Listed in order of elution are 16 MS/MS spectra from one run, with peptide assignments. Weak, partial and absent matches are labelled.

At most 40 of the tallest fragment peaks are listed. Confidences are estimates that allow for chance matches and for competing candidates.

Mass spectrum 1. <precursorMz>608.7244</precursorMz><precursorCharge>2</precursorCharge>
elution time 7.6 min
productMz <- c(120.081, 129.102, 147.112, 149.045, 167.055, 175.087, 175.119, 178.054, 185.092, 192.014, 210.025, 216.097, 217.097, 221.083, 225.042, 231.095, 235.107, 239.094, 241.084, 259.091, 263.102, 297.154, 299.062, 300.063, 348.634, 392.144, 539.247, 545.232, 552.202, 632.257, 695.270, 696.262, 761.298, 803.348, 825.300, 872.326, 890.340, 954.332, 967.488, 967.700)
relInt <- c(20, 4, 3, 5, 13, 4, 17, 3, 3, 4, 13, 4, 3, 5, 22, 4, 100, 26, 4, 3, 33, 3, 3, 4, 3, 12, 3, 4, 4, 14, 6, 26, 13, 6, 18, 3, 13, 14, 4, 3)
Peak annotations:
| m/z | ion |
|---|---|
| 175.119 | y1 +R |
| 552.202 | y4 +S(fo)M(ox)D |
| 696.262 | y6 +SG |
| 348.634 | y6++ |
| 825.300 | y7 +E |
| 954.332 | y8 +E |
| 263.102 | b2 +DF |
| 392.144 | b3 +E |
| 545.232 | y5-CH4SO |
| 632.257 | y6-CH4SO |
| 235.107 | a2 |
| 231.095 | int EE-CO |
| 259.091 | int EE |
| 120.081 | immonium F |
Proposed peptide: DFEESGS(fo)M(ox)DR (0.75); alternatively DFEES(fo)GSM(ox)DR (0.10)
Localization is not certain.

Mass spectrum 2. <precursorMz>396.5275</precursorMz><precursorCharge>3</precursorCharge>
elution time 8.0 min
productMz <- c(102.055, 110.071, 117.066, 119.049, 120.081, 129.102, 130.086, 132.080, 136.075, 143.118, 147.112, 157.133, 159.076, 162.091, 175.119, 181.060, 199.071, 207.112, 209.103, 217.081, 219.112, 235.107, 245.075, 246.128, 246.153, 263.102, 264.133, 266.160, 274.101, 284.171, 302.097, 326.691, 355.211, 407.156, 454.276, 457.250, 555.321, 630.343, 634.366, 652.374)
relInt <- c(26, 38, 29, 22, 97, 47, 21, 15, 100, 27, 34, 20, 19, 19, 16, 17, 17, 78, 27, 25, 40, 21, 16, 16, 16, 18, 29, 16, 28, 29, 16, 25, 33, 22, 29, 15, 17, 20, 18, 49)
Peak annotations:
| m/z | ion |
|---|---|
| 147.112 | y1 +K |
| 284.171 | y2 +H |
| 355.211 | y3 +A |
| 454.276 | y4 +V |
| 555.321 | y5 +T |
| 652.374 | y6 +P |
| 326.691 | y6++ |
| 235.107 | b2 +SF |
| 407.156 | b3 +D(cam) |
| 129.102 | y1-H2O |
| 130.086 | y1-NH3 |
| 266.160 | y2-H2O |
| 634.366 | y6-H2O |
| 207.112 | a2 |
| 209.103 | int AH |
| 274.101 | int D(cam)E-CO |
| 302.097 | int D(cam)E |
| 102.055 | immonium E |
| 110.071 | immonium H |
| 120.081 | immonium F |
Proposed peptide: SFD(cam)EPTVAHK (0.35); alternatively (cam)-SFDEPTVAHK (0.30); alternatively SFDE(cam)PTVAHK (0.05)
Localization is not certain.

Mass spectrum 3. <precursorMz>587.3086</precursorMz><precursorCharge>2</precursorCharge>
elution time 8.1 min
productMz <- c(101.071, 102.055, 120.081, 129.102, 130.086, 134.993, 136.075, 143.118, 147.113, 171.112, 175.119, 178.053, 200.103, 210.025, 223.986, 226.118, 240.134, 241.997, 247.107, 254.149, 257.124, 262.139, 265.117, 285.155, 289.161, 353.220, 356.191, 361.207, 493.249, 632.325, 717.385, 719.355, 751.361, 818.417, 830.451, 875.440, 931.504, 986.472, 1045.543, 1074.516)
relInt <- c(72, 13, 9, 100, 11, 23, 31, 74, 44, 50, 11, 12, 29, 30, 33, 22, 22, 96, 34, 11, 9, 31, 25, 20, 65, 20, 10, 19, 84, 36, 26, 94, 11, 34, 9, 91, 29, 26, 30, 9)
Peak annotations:
| m/z | ion |
|---|---|
| 147.113 | y1 +K |
| 262.139 | y2 +D |
| 361.207 | y3 +V |
| 632.325 | y6 +GS(fo)V |
| 719.355 | y7 +S |
| 818.417 | y8 +V |
| 875.440 | y9 +G |
| 171.112 | b2 +VA |
| 356.191 | b4 +QG |
| 129.102 | y1-H2O |
| 130.086 | y1-NH3 |
| 986.472 | y10-NH3 |
| 493.249 | y10-H2O++ |
| 143.118 | a2 |
| 200.103 | int AQ |
| 257.124 | int AQG |
| 285.155 | int QGV |
| 101.071 | immonium Q |
Proposed peptide: VAQGVSGS(fo)VVDK (0.85)
PTMs: formylation on S8 | Chemical formula: C49H84N14O19 | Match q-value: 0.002

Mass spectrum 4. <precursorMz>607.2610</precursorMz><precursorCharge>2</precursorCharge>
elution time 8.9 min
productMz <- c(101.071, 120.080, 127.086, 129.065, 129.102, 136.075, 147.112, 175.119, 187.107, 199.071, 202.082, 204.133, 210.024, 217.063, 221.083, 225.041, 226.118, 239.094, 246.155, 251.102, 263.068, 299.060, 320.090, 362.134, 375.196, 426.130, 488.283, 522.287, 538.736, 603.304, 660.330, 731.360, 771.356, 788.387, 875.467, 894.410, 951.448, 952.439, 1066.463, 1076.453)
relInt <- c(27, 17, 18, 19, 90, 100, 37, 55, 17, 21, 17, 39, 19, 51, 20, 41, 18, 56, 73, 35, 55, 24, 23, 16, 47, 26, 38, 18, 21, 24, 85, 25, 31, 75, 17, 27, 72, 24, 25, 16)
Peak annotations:
| m/z | ion |
|---|---|
| 175.119 | y1 +R |
| 246.155 | y2 +A |
| 375.196 | y3 +E |
| 488.283 | y4 +I |
| 660.330 | y5 +D(cam) |
| 788.387 | y6 +Q |
| 951.448 | y7 +Y |
| 263.068 | b2 +M(ox)D |
| 426.130 | b3 +Y |
| 771.356 | y6-NH3 |
| 199.071 | b2-CH4SO |
| 362.134 | b3-CH4SO |
| 101.071 | immonium Q |
| 136.075 | immonium Y |
Proposed peptide: M(ox)DYQD(cam)IEAR (0.75)

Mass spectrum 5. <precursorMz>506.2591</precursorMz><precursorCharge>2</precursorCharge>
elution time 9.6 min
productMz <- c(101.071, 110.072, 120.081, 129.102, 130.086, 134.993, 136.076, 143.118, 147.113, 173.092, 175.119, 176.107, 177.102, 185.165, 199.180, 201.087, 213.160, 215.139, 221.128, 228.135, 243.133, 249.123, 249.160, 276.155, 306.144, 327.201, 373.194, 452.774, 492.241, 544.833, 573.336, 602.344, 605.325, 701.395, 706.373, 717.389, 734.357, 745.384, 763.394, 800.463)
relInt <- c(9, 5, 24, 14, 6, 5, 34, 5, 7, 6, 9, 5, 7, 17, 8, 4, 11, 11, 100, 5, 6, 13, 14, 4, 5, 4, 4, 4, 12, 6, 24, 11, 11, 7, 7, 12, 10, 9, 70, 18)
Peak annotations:
| m/z | ion |
|---|---|
| 175.119 | y1 +R |
| 492.241 | y4 +S(fo)TT |
| 605.325 | y5 +L |
| 706.373 | y6 +T |
| 763.394 | y7 +G |
| 249.123 | b2 +TF |
| 306.144 | b3 +G |
| 745.384 | y7-H2O |
| 373.194 | y7-H2O++ |
| 221.128 | a2 |
| 215.139 | int TL |
| 120.081 | immonium F |
Proposed peptide: TFGTLS(fo)TTR (0.50); alternatively TFGTLST(fo)TR (0.20); alternatively TFGTLSTT(fo)R (0.20)
Localization is not certain.

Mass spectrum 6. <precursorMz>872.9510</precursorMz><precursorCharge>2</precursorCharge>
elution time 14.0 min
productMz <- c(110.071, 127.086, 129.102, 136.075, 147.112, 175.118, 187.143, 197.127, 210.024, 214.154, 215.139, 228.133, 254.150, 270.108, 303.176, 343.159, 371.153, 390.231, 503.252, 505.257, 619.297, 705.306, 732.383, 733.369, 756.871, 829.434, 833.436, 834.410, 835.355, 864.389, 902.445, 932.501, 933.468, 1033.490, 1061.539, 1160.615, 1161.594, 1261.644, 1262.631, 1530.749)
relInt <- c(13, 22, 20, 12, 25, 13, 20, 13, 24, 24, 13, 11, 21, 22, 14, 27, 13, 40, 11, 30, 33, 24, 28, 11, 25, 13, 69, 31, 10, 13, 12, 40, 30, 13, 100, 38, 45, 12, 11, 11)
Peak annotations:
| m/z | ion |
|---|---|
| 147.112 | y1 +K |
| 390.231 | y4 +GSV |
| 505.257 | y5 +D |
| 619.297 | y6 +N |
| 732.383 | y7 +L |
| 833.436 | y8 +T |
| 932.501 | y9 +V |
| 1061.539 | y10 +E |
| 1160.615 | y11 +V |
| 1261.644 | y12 +T |
| 1530.749 | y15 +GPN(deam) |
| 215.139 | b2 +IT |
| 129.102 | y1-H2O |
| 756.871 | y15-H2O++ |
| 197.127 | b2-H2O |
| 254.150 | b3-H2O |
| 187.143 | a2 |
| 228.133 | int LN |
| 270.108 | int GPN(deam) |
| 343.159 | int LND |
| 371.153 | int TGPN(deam) |
Proposed peptide: ITGPN(deam)TVEVTLNDGSVK (0.85)
PTMs: deamidation on N5 | Chemical formula: C74H125N19O29 | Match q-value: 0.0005

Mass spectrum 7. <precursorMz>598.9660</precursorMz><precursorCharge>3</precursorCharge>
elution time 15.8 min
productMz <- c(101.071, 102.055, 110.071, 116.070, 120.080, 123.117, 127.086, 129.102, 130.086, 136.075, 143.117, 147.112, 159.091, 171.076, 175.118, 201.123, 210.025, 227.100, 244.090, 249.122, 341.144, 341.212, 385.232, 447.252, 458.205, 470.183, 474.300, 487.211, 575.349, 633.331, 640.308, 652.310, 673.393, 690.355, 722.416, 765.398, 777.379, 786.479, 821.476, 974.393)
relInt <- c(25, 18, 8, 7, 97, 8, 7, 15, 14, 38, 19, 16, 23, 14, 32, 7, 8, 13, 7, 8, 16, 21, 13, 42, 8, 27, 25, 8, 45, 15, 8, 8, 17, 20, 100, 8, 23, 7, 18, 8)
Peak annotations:
| m/z | ion |
|---|---|
| 175.118 | y1 +R |
| 474.300 | y4 +SVL |
| 575.349 | y5 +T |
| 722.416 | y6 +F |
| 821.476 | y7 +V |
| 974.393 | b9 |
| 171.076 | b2-H2O |
| 487.211 | b5-H2O |
| 227.100 | int PE |
| 244.090 | int EN |
| 249.122 | int FT |
| 341.144 | int PEN |
| 470.183 | int PENQ(deam) |
| 101.071 | immonium Q |
| 102.055 | immonium E |
| 120.080 | immonium F |
Proposed peptide: STQSTPENQ(deam)VFTSVLR (0.45); alternatively STQSTPEN(deam)QVFTSVLR (0.40)
Localization is not certain.

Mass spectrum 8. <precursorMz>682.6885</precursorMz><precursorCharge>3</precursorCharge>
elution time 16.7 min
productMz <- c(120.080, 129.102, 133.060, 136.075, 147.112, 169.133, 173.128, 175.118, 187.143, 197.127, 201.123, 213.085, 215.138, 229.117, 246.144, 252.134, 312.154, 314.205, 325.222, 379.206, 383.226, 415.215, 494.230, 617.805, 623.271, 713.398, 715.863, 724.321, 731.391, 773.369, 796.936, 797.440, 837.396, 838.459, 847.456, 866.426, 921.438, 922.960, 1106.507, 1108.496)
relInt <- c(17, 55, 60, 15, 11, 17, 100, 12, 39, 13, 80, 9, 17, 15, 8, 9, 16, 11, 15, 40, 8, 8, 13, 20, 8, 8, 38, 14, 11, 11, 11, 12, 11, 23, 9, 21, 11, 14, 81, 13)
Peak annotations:
| m/z | ion |
|---|---|
| 175.118 | y1 +R |
| 379.206 | y3 +GF |
| 494.230 | y4 +D |
| 623.271 | y5 +E |
| 724.321 | y6 +T |
| 837.396 | y7 +I |
| 1106.507 | y10 +PGD |
| 617.805 | y11++ +K |
| 715.863 | y13++ +PV |
| 773.369 | y14++ +D |
| 866.426 | y16++ +SV |
| 922.960 | y17++ +L |
| 201.123 | b2 +SL |
| 314.205 | b3 +L |
| 383.226 | b4-H2O |
| 173.128 | a2 |
| 169.133 | int PV-CO |
| 187.143 | int IT-CO |
| 197.127 | int PV |
| 213.085 | int DP |
| 215.138 | int IT |
| 229.117 | int DI |
| 312.154 | int VDP |
| 325.222 | int PVK |
| 415.215 | int LSVD |
| 120.080 | immonium F |
Proposed peptide: SLLSVDPVKPGDITEDGFR as its M+1 isotope (0.99)
PTMs: none | Chemical formula: C90H145N23O31 | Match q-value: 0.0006

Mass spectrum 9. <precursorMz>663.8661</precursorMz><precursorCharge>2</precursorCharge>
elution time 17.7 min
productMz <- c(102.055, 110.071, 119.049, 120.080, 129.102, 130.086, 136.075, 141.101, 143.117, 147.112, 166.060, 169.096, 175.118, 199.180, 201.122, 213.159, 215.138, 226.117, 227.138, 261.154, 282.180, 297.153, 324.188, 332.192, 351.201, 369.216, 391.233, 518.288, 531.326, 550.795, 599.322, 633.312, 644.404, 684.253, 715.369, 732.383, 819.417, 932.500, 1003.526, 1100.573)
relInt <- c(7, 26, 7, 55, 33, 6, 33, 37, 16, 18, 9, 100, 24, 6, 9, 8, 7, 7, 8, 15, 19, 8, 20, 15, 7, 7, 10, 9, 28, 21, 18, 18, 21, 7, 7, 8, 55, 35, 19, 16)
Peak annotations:
| m/z | ion |
|---|---|
| 147.112 | y1 +K |
| 261.154 | y2 +N |
| 332.192 | y3 +A |
| 518.288 | y5 +SV |
| 633.312 | y6 +D |
| 732.383 | y7 +V |
| 819.417 | y8 +S |
| 932.500 | y9 +I |
| 1003.526 | y10 +A |
| 1100.573 | y11 +P |
| 550.795 | y11++ |
| 227.138 | b2 +(fo)-VV |
| 324.188 | b3 +P |
| 129.102 | y1-H2O |
| 130.086 | y1-NH3 |
| 715.369 | y7-NH3 |
| 282.180 | int PAI |
Proposed peptide: (fo)-VVPAISVDSVANK (0.85)
PTMs: formylation on the N-terminus | Chemical formula: C58H99N15O20 | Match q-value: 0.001

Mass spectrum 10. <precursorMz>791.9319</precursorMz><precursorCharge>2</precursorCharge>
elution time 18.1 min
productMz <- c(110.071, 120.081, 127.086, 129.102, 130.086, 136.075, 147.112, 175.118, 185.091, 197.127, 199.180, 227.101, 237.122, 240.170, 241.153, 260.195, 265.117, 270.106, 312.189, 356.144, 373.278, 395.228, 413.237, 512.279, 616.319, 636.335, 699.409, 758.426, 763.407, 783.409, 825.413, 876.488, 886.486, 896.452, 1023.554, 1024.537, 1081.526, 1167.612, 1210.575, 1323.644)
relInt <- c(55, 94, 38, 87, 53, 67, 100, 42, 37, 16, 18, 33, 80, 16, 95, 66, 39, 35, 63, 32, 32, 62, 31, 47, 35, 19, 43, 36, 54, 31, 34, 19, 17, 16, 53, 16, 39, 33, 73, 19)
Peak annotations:
| m/z | ion |
|---|---|
| 147.112 | y1 +K |
| 260.195 | y2 +L |
| 373.278 | y3 +L |
| 758.426 | y7 |
| 886.486 | y8 +Q |
| 1023.554 | y9 +H |
| 512.279 | y9++ |
| 636.335 | y11++ +TF |
| 241.153 | b2 +(fo)-VL |
| 312.189 | b3 +A |
| 413.237 | b4 +T |
| 825.413 | b7 +FHQ |
| 896.452 | b8 +A |
| 1081.526 | b10 +NA |
| 1210.575 | b11 +E |
| 1323.644 | b12 +L |
| 129.102 | y1-H2O |
| 130.086 | y1-NH3 |
| 395.228 | b4-H2O |
| 783.409 | parent-NH3++ |
| 110.071 | immonium H |
| 120.081 | immonium F |
Proposed peptide: (fo)-VLATFHQANAELLK (0.85)
PTMs: formylation on the N-terminus | Chemical formula: C72H115N19O21 | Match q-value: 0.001

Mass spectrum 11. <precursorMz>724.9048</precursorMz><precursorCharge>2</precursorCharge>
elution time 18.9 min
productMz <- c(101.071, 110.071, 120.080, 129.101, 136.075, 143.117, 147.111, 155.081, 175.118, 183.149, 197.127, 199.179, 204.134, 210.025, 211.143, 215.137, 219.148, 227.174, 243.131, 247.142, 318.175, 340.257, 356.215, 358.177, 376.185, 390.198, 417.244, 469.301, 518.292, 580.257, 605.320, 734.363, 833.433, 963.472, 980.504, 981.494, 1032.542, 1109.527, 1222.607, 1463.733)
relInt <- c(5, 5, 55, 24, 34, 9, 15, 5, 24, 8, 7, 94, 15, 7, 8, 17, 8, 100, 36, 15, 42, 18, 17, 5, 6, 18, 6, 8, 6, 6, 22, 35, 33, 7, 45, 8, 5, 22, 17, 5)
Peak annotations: -
Proposed peptide: unidentified

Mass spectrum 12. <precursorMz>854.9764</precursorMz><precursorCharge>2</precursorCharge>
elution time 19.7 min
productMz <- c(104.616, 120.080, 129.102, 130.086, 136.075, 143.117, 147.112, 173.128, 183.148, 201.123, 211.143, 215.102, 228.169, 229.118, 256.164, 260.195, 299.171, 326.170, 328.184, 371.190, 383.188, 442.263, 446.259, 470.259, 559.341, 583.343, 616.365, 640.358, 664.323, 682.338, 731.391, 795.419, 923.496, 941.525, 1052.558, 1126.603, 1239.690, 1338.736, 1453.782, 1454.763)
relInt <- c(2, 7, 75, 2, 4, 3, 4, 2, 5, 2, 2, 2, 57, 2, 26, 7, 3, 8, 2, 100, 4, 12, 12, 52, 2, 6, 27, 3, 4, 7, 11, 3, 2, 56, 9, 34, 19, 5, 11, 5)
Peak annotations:
| m/z | ion |
|---|---|
| 147.112 | y1 +K |
| 260.195 | y2 +L |
| 446.259 | y4 +GE |
| 559.341 | y5 +L |
| 616.365 | y6 +G |
| 731.391 | y7 +D |
| 941.525 | y9 +PI |
| 1126.603 | y11 +GQ |
| 1239.690 | y12 +L |
| 1453.782 | y14 +DV |
| 256.164 | b2 +(cam)-VV |
| 371.190 | b3 +D |
| 470.259 | b4 +V |
| 583.343 | b5 +L |
| 640.358 | b6 +G |
| 130.086 | y1-NH3 |
| 1052.558 | y10-NH3 |
| 129.102 | a1 |
| 228.169 | a2 |
| 442.263 | a4 |
| 183.148 | int PI-CO |
| 201.123 | int ID-CO |
| 211.143 | int PI |
| 215.102 | int VD |
| 229.118 | int ID |
| 299.171 | int LGQ |
| 326.170 | int PID |
| 328.184 | int DVL |
| 383.188 | int PIDG |
Proposed peptide: (cam)-VVDVLGQPIDGLGELK (0.75)

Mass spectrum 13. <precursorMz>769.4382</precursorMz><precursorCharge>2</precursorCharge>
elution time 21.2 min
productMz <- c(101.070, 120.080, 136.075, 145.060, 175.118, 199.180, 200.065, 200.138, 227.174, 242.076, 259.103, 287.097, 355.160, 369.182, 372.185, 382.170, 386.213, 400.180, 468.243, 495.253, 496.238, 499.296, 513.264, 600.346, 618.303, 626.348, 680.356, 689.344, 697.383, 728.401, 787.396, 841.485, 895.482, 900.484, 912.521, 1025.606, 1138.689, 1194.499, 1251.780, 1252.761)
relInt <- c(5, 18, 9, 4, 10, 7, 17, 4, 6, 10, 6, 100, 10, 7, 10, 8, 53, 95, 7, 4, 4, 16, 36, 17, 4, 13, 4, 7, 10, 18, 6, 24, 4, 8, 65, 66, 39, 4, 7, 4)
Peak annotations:
| m/z | ion |
|---|---|
| 175.118 | y1 +R |
| 386.213 | y3 +PN |
| 499.296 | y4 +L |
| 600.346 | y5 +T |
| 728.401 | y6 +Q |
| 841.485 | y7 +L |
| 912.521 | y8 +A |
| 1025.606 | y9 +I |
| 1138.689 | y10 +L |
| 1251.780 | y11 +L |
| 287.097 | b2 +D(cam)N |
| 400.180 | b3 +L |
| 513.264 | b4 +L |
| 626.348 | b5 +I |
| 697.383 | b6 +A |
| 369.182 | y3-NH3 |
| 382.170 | b3-H2O |
| 495.253 | b4-H2O |
| 496.238 | b4-NH3 |
| 680.356 | b6-NH3 |
| 145.060 | a1 |
| 259.103 | a2 |
| 372.185 | a3 |
| 199.180 | int LL-CO |
| 227.174 | int LL |
| 101.070 | immonium Q |
Proposed peptide: D(cam)NLLIALQTLPNR (0.45); alternatively (cam)-DNLLIALQTLPNR (0.30)
Localization is not certain.

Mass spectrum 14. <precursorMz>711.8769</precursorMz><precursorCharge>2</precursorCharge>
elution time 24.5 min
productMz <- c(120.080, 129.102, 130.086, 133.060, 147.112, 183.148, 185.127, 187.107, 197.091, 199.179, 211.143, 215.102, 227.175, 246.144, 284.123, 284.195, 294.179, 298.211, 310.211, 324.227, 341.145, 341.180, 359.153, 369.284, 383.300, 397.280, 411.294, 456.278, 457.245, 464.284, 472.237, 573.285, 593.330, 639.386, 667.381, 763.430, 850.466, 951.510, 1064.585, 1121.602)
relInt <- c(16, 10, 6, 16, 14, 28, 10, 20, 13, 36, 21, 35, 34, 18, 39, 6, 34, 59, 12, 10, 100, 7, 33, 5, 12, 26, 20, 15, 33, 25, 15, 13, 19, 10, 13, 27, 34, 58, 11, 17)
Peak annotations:
| m/z | ion |
|---|---|
| 147.112 | y1 +K |
| 294.179 | y2 +F |
| 464.284 | y4 +GL |
| 593.330 | y5 +E |
| 763.430 | y7 +GI |
| 850.466 | y8 +S |
| 951.510 | y9 +T |
| 1064.585 | y10 +L |
| 215.102 | b2 +(fo)-SV |
| 359.153 | b4 +SG |
| 472.237 | b5 +L |
| 573.285 | b6 +T |
| 129.102 | y1-H2O |
| 130.086 | y1-NH3 |
| 197.091 | b2-H2O |
| 284.123 | b3-H2O |
| 341.145 | b4-H2O |
| 187.107 | a2 |
| 120.080 | immonium F |
Proposed peptide: (fo)-SVSGLTSGIEGLFK (0.85)
PTMs: formylation on the N-terminus | Chemical formula: C63H103N15O22 | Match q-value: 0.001

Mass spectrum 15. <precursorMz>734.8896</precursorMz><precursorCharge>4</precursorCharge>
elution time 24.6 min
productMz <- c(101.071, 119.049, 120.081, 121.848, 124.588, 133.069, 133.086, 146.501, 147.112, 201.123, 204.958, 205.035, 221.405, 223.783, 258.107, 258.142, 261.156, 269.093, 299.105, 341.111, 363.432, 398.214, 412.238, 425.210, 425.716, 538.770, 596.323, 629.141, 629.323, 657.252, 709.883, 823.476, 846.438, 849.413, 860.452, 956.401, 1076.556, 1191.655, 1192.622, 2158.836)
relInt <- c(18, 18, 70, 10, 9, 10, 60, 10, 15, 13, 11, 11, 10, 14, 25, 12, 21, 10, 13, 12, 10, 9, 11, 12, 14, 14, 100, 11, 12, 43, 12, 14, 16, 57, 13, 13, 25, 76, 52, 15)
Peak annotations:
| m/z | ion |
|---|---|
| 147.112 | y1 +K |
| 261.156 | y3 +GG |
| 398.214 | y4 +H |
| 823.476 | y8 |
| 412.238 | y8++ |
| 1191.655 | y12 |
| 596.323 | y12++ |
| 709.883 | y15++ +AGV |
| 849.413 | b8 |
| 1076.556 | b10 +VQ |
| 258.107 | int QE |
| 101.071 | immonium Q |
| 120.081 | immonium F |
Proposed peptide: VPSASM(ox)FLVQLAQEAGVPDGVVNVIHGGK as its M+1 isotope (0.90)
PTMs: oxidation on M6 | Chemical formula: C130H211N35O40S | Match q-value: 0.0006

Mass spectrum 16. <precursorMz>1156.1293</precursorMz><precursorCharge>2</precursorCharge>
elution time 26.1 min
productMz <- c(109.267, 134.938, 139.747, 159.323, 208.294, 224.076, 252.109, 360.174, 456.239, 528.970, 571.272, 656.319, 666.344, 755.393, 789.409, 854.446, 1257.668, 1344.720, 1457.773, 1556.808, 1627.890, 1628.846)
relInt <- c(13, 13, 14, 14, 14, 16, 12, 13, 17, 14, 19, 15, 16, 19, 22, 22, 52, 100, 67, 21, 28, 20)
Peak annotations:
| m/z | ion |
|---|---|
| 789.409 | y7 |
| 1257.668 | y12 |
| 1344.720 | y13 +S |
| 1457.773 | y14 +I |
| 1627.890 | y16 +AV |
| 456.239 | b4 |
| 571.272 | b5 +D |
| 755.393 | b7 +IA |
| 854.446 | b8 +V |
| 666.344 | b6-H2O |
Proposed peptide: VN(deam)LQDIAVISGAQVISEELGVR (0.45); alternatively VNLQ(deam)DIAVISGAQVISEELGVR (0.45)
Localization is not certain.

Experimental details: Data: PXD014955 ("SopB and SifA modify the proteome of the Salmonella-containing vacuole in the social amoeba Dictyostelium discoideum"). Species in the dataset: Dictyostelium discoideum and Salmonella enterica subsp. enterica serovar Typhimurium str. 14028S. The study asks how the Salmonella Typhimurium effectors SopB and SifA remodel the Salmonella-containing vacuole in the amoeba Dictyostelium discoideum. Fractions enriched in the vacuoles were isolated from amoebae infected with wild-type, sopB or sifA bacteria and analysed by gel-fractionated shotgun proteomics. Sample details: fraction: gel slice 5. The protein sample was treated with trypsin for digestion. Data were collected with HCD fragmentation on Q Exactive.